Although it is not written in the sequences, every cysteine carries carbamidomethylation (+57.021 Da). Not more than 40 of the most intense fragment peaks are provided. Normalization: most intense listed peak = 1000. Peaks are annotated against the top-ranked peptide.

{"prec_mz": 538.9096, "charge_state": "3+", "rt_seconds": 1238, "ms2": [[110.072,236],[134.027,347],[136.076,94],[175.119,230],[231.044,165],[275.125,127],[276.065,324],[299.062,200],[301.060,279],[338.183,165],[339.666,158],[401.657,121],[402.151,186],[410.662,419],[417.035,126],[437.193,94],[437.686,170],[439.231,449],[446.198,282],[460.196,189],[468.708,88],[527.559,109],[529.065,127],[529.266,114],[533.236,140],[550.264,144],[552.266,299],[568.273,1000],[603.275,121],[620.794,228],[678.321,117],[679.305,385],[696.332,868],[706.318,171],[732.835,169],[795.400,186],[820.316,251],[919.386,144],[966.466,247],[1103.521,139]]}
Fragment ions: 175.12 -> y1 | 338.18 -> y2 | 439.23 -> y3 | 568.27 -> y4 | 696.33 -> y5 | 795.40 -> y6 | 966.47 -> y8 | 1103.52 -> y9 | 552.27 -> y9(2+) | 620.79 -> y10(2+) | 276.07 -> b2 | 820.32 -> b7 | 410.66 -> b7(2+) | 919.39 -> b8 | 460.20 -> b8(2+) | 550.26 -> y4-H2O | 678.32 -> y5-H2O | 679.31 -> y5-NH3 | 339.67 -> y5-H2O(2+) | 401.66 -> b7-H2O(2+) | 402.15 -> b7-NH3(2+) | 533.24 -> p-NH3(3+) | 275.13 -> int HH | 110.07 -> imm H | 136.08 -> imm Y
First choice: CN[+0.9840]VHHGNVQETYR
ID confidence: firm
Modified residues: deamidation on N2
Formula: C66H99N23O23S
Theoretical neutral mass: 1613.7005 Da
Error: +4.0 ppm
Bond coverage: 10 of 12
Species: Homo sapiens
Precursor neutral mass: 1613.707 Da

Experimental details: Derived from Homo sapiens. The protease here was trypsin. Fragmentation was done with HCD.